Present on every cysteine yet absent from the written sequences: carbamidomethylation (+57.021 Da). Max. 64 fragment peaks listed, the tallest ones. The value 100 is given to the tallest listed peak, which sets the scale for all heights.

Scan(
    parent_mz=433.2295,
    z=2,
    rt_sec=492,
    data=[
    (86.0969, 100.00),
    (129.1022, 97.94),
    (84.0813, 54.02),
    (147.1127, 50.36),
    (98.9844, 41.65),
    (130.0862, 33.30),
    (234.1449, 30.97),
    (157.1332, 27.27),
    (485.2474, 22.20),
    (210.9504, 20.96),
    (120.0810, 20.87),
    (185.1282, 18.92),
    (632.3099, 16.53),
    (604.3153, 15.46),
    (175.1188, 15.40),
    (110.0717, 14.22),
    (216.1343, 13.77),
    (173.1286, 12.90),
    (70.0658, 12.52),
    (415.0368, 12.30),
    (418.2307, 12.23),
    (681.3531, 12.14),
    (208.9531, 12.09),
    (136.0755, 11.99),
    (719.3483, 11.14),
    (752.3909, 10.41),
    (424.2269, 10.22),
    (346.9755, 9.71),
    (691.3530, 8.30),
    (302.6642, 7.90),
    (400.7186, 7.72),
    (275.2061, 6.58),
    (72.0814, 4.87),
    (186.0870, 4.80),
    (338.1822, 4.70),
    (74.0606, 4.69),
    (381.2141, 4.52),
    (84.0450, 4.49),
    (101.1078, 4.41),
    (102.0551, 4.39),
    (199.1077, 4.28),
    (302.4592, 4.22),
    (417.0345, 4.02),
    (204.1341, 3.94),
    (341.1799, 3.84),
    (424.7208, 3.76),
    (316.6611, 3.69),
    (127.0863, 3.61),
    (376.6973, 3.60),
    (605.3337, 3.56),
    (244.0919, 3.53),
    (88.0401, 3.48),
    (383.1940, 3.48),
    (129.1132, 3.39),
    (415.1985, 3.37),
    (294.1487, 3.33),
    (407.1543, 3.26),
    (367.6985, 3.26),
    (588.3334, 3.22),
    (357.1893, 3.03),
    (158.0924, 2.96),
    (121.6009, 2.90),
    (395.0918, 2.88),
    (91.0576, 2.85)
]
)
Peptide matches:
#1 AREQFSK (medium, 80%)
Fragment assignments:
84.0450 E-H2O immonium
84.0813 K-NH3 immonium
101.1078 K immonium
102.0551 E immonium
120.0810 F immonium
129.1022 y1-H2O
129.1132 R immonium
130.0862 y1-NH3
147.1127 y1
216.1343 y2-H2O
234.1449 y2
316.6611 b5^2
357.1893 b3
381.2141 y3
424.2269 p-H2O^2
424.7208 p-NH3^2
485.2474 b4
632.3099 b5
691.3530 a6
719.3483 b6

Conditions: The sample was taken from Nasonia vitripennis. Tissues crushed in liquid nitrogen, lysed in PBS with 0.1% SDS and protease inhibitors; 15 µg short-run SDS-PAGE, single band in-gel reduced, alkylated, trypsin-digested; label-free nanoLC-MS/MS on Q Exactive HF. Enzyme: trypsin. These spectra were measured on Q Exactive HF.